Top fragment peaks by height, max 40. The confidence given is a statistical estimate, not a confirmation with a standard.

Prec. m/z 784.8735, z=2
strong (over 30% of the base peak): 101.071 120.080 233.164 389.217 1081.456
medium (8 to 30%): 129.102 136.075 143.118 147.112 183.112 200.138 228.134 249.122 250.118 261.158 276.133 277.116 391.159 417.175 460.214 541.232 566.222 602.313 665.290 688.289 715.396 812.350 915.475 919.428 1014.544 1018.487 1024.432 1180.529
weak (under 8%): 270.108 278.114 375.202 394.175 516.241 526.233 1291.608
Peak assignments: 1081.456 y9; 389.217 b3; 120.080 immonium F; 101.071 immonium Q; 233.164 a2; 261.158 b2; 276.133 int(FQ); 200.138 int(QV-CO); 566.222 y5; 541.232 y9^2; 1180.529 y10; 812.350 y7; 228.134 int(QV); 147.112 y1; 688.289 int(PD(cam)FVGD); 417.175 int(PD(cam)F); 129.102 y1-H2O; 665.290 y6; 394.175 y3; 270.108 int(PD(cam)); 516.241 int(VPD(cam)F); 375.202 int(FQV)
Peptide call: IFQVPD(cam)FVGDSC(cam)K
Certainty: 75%
Other contenders: none close

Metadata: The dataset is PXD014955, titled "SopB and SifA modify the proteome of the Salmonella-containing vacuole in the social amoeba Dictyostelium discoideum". The study's record names Dictyostelium discoideum and Salmonella enterica subsp. enterica serovar Typhimurium str. 14028S. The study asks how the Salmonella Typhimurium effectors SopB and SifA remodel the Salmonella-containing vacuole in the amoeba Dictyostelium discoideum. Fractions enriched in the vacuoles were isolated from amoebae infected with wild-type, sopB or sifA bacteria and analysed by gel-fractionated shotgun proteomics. The sample: fraction: gel slice 3. Proteins were digested with trypsin. Spectra were recorded on Q Exactive using HCD fragmentation.